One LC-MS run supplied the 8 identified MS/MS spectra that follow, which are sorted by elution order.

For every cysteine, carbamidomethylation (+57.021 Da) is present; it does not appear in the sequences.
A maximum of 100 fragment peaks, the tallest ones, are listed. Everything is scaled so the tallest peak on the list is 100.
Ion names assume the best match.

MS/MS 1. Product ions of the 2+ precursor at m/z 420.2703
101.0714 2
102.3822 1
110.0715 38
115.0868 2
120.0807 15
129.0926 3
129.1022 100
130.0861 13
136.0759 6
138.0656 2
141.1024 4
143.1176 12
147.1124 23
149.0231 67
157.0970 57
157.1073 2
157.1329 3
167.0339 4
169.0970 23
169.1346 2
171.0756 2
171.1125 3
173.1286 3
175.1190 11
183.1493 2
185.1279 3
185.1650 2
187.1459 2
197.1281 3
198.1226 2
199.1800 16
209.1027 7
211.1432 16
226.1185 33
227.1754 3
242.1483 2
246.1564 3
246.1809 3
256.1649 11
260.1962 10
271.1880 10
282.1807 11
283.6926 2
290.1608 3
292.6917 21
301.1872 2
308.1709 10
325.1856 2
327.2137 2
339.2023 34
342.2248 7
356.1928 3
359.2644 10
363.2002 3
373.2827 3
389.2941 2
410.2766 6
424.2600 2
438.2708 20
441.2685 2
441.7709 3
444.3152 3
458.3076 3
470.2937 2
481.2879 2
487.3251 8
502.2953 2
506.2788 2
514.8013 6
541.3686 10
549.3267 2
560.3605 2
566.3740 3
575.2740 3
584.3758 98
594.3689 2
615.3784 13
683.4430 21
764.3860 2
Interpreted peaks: 147.1124: y1 +K, 246.1809: y2 +V, 359.2644: y3 +L, 487.3251: y4 +Q, 584.3758: y5 +P, 292.6917: y5²⁺, 683.4430: y6 +V, 342.2248: y6²⁺, 157.0970: b2 +GV, 256.1649: b3 +V, 130.0861: y1-NH3, 470.2937: y4-NH3, 129.1022: a2, 169.1346: int VP-CO, 197.1281: int VP, 198.1226: int PQ-CO, 226.1185: int PQ, 242.1483: int QL, 325.1856: int VPQ, 339.2023: int PQL, 438.2708: int VPQL, 101.0714: imm Q
Best match: GVVPQLVK
Probability: 0.99
Chemical formula: C39H70N10O10

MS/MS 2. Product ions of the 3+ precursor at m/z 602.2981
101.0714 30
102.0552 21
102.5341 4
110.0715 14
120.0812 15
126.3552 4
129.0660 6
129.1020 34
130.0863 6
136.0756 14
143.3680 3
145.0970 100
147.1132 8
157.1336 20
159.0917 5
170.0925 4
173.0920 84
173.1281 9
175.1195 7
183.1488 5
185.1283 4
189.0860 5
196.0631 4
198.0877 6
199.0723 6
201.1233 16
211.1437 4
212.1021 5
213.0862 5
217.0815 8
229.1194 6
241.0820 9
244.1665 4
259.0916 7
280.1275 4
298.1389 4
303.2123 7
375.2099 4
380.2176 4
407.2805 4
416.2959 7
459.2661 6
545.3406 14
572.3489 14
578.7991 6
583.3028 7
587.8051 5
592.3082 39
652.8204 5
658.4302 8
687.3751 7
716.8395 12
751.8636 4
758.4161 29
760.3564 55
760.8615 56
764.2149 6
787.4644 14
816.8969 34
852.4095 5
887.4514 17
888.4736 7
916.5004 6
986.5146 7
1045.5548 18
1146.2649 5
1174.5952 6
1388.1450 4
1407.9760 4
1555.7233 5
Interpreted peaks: 147.1132: y1 +K, 303.2123: y2 +R, 416.2959: y3 +L, 545.3406: y4 +E, 658.4302: y5 +L, 787.4644: y6 +E, 916.5004: y7 +E, 1045.5548: y8 +E, 1174.5952: y9 +E, 587.8051: y9²⁺, 716.8395: y11²⁺ +EE, 760.3564: y12²⁺ +S, 816.8969: y13²⁺ +L, 852.4095: y14²⁺ +A, 173.0920: b2 +TA, 129.1020: y1-H2O, 130.0863: y1-NH3, 578.7991: y9-H2O²⁺, 145.0970: a2, 157.1336: int AL-CO, 173.1281: int LS-CO, 185.1283: int AL, 189.0860: int SE-CO, 199.0723: int SE-H2O, 201.1233: int LS, 217.0815: int SE, 241.0820: int EE-H2O, 259.0916: int EE, 102.0552: imm E, 760.8615: y12²⁺ isotope
Best match: TALSEEEEEELELRK
Probability: 0.99
Chemical formula: C75H125N19O32

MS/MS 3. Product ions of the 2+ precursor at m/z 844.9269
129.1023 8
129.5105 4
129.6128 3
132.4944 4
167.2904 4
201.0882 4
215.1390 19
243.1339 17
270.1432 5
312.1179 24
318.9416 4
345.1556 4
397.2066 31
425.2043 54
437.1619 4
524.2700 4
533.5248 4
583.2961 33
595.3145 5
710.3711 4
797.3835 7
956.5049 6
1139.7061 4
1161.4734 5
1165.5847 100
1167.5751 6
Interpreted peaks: 595.3145: y4, 797.3835: y6 +SD, 1165.5847: y10, 583.2961: y10²⁺, 312.1179: b3 +[-17.0265]-QAE, 425.2043: b4 +L, 524.2700: b5 +V, 129.1023: y1-H2O, 397.2066: a4, 201.0882: int AE, 215.1390: int EL-CO, 243.1339: int EL, 270.1432: int PAT
Best match: [-17.0265]-QAELVPATVSDYREK
Probability: 0.90
Chemical formula: C74H117N19O26

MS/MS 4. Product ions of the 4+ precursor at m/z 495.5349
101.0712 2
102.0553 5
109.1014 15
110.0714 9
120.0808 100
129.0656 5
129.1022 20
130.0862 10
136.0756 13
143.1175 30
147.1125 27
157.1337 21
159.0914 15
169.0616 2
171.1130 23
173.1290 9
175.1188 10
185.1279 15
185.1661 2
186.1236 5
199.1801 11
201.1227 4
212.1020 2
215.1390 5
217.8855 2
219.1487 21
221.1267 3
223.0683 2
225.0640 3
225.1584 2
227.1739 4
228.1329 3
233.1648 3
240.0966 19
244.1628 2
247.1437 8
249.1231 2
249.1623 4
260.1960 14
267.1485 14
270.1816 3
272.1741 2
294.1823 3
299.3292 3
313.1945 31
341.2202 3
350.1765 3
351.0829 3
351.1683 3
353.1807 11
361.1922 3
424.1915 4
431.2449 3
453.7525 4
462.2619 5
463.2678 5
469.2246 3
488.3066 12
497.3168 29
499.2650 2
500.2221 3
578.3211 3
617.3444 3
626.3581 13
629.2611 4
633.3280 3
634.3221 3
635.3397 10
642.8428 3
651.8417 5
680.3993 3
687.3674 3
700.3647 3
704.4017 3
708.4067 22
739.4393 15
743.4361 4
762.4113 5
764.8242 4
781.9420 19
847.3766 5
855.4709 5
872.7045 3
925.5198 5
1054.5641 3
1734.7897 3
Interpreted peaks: 147.1125: y1 +K, 260.1960: y2 +L, 488.3066: y4 +EV, 617.3444: y5 +E, 708.4067: y13²⁺, 781.9420: y14²⁺ +F, 855.4709: y15²⁺ +F, 171.1130: b2 +VA, 270.1816: b3 +V, 129.1022: y1-H2O, 130.0862: y1-NH3, 143.1175: a2, 228.1329: int GGL, 102.0553: imm E, 120.0808: imm F
Best match: VAVFFGGLSIKKDEEVLK
Probability: 0.90
Chemical formula: C93H151N21O26

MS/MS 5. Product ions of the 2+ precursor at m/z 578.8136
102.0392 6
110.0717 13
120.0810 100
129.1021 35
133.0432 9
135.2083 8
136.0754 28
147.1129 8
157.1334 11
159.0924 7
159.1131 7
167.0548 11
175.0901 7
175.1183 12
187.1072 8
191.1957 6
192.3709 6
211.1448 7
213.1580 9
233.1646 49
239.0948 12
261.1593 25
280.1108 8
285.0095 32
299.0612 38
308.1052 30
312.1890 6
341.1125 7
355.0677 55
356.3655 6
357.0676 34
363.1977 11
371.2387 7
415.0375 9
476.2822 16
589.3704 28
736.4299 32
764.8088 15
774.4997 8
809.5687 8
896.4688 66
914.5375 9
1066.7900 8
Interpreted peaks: 175.1183: y1 +R, 363.1977: y3 +ST, 476.2822: y4 +L, 589.3704: y5 +I, 736.4299: y6 +F, 896.4688: y7 +C, 261.1593: b2 +IF, 233.1646: a2, 280.1108: int FC-CO, 308.1052: int FC, 120.0810: imm F, 133.0432: imm C(cam)
Best match: IFCFILSTR
Probability: 0.99
Chemical formula: C54H85N13O13S

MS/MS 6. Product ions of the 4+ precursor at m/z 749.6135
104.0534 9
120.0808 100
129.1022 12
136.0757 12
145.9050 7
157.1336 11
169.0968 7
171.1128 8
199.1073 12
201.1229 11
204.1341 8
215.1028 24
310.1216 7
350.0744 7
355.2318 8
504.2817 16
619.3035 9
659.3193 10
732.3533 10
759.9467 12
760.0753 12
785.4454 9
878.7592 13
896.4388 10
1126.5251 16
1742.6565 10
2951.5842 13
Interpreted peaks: 204.1341: y2 +GK, 504.2817: y5 +GDK, 619.3035: y6 +D, 732.3533: y20³⁺, 1126.5251: y21²⁺ +G, 878.7592: y25³⁺, 659.3193: y25⁴⁺, 215.1028: b2 +VD, 129.1022: y1-H2O, 171.1128: int IG, 199.1073: int PT, 104.0534: imm M, 120.0808: imm F
Best match: VDFPTAIGVVLERDDGSTMMEIDGDKGK
Probability: 0.90
Chemical formula: C127H207N33O46S2

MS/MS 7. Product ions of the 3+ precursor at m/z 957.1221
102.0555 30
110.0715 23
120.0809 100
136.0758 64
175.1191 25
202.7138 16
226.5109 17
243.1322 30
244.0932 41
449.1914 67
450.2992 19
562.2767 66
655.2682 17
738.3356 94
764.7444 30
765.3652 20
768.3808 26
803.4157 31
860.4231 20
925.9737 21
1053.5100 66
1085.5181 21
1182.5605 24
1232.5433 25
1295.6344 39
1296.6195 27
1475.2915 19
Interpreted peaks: 175.1191: y1 +R, 449.1914: y3 +CN, 562.2767: y4 +L, 803.4157: y6 +QL, 1053.5100: y8 +SY, 1182.5605: y9 +E, 1295.6344: y10 +L, 768.3808: b8, 1085.5181: b11 +TSE, 243.1322: int EL, 244.0932: int NE, 102.0555: imm E, 120.0809: imm F, 136.0758: imm Y
Best match: VPSGGQELTSEFNEVLESYQLLCNR
Probability: 0.90
Chemical formula: C123H193N33O44S

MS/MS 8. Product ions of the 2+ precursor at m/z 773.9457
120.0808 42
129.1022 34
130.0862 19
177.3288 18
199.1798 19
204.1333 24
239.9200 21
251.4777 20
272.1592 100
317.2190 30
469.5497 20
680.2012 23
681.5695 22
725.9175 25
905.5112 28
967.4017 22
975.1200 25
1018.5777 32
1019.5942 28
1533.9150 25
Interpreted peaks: 204.1333: y2 +GK, 317.2190: y3 +L, 905.5112: y9, 1018.5777: y10 +I, 272.1592: b3 +SAL, 129.1022: y1-H2O, 130.0862: y1-NH3
Best match: SALASVIMGLSTVLGK
Probability: 0.90
Chemical formula: C68H123N17O21S

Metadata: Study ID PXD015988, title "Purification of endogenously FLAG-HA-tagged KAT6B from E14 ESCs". Taxon: Mus musculus. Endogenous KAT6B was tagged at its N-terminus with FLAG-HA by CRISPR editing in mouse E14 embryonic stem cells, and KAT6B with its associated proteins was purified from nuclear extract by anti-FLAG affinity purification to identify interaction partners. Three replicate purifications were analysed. Sample conditions: strain: E14 embryonic stem cells; material: nuclear extract; genotype: endogenous N-terminal FLAG-HA-tagged Kat6b; treatment: FLAG affinity purification, bait KAT6B; extract: anti-FLAG pull-down eluate, in-gel trypsin digest. Digestion protease: trypsin. Instrument: Orbitrap Fusion Lumos, HCD.